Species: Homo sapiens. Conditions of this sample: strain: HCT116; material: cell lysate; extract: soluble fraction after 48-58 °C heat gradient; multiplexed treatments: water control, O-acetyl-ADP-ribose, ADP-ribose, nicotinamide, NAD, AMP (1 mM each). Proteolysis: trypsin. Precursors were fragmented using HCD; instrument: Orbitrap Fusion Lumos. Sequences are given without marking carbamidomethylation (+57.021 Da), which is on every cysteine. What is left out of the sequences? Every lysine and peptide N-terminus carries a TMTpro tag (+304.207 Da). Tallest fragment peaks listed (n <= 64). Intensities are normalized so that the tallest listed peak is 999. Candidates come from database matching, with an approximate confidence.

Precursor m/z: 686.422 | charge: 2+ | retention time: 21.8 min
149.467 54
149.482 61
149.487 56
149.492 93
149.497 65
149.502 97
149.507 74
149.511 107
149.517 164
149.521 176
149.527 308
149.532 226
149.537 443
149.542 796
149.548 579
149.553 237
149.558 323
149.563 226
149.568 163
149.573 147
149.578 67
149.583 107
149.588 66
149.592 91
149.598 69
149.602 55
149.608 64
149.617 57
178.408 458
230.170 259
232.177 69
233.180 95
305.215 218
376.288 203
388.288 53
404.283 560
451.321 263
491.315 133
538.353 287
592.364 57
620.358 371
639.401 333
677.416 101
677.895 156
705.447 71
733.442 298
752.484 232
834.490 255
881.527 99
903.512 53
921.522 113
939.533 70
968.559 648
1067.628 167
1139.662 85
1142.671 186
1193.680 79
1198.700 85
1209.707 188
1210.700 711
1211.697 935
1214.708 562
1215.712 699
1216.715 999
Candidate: VSELTSK
Confidence: very high
Modifications: only the fixed ones
Theoretical neutral mass: 1370.8266 Da
Share of listed intensity explained: 28%
Bond coverage: 6 of 6
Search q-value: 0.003
Source protein: Golgin subfamily A member 4 (GOLGA4, Q13439)
Protein positions: 1171-1177
Protein's organism: Homo sapiens
Stretches of unproven order: none
Fragment assignments: 968.559: y6, 404.283: b1, 620.358: b3, 639.401: y3, 733.442: b4, 538.353: y2, 451.321: y1, 834.490: b5, 752.484: y4, 305.215: tag ion, 376.288: a1, 491.315: b2, 921.522: b6, 677.416: p-H2O^2, 881.527: y5, 705.447: a4, 592.364: a3, 903.512: b6-H2O